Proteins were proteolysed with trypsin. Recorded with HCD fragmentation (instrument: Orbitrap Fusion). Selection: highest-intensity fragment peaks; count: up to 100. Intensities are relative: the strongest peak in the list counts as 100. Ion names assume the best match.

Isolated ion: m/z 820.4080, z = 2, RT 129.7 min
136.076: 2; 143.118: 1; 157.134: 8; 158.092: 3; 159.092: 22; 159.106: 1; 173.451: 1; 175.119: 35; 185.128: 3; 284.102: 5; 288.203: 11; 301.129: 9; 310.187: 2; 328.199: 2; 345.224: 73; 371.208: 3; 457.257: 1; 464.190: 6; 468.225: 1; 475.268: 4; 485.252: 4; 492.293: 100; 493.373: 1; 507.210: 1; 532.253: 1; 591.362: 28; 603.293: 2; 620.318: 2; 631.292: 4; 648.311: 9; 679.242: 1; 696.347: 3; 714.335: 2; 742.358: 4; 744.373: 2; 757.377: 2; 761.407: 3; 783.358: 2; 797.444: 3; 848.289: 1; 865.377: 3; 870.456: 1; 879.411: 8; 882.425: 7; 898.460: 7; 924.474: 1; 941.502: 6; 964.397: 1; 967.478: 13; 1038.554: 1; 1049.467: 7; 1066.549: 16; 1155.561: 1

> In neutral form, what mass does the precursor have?
1638.801 Da, which is the difference m/z − 1.00728 multiplied by 2.

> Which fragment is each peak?
175.119 is y1, 288.203 is y2, 345.224 is y3, 492.293 is y4, 591.362 is y5, 742.358 is y6, 879.411 is y7, 1155.561 is y9, 185.128 is b2, 371.208 is b3, 485.252 is b4, 648.311 is b5, 761.407 is b6, 898.460 is b7, 158.092 is y1-NH3, 328.199 is y3-NH3, 475.268 is y4-NH3, 468.225 is b4-NH3, 631.292 is b5-NH3, 744.373 is b6-NH3, 157.134 is a2, 457.257 is a4, 620.318 is a5, 870.456 is a7, 301.129 is int WN, 464.190 is int WNY, 136.076 is Y immonium, 159.092 is W immonium

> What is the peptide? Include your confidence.
AIWNYIHC(triox)VFGIR
Estimated probability: 90%